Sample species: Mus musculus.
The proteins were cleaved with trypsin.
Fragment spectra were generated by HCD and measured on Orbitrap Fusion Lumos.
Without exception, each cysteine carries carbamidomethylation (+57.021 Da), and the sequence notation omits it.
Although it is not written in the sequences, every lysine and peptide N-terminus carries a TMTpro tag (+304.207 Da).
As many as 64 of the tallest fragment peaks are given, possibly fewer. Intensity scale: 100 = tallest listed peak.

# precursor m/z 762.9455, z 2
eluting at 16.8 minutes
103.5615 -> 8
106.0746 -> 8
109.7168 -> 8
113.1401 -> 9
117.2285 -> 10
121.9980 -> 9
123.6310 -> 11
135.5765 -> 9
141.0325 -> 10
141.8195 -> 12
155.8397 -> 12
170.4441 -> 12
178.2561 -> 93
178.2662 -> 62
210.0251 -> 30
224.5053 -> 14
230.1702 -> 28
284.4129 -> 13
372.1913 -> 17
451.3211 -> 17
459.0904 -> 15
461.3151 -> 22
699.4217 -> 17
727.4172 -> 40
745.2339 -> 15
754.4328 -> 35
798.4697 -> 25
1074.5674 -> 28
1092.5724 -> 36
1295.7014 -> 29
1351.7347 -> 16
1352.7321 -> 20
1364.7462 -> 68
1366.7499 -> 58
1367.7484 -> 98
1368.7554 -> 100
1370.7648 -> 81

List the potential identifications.
RHEAFEK [fairly confident]

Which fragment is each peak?
451.3211 -> y1 | 461.3151 -> b1 | 727.4172 -> b3 | 1074.5674 -> b6 | 699.4217 -> a3 | 754.4328 -> parent-NH3^2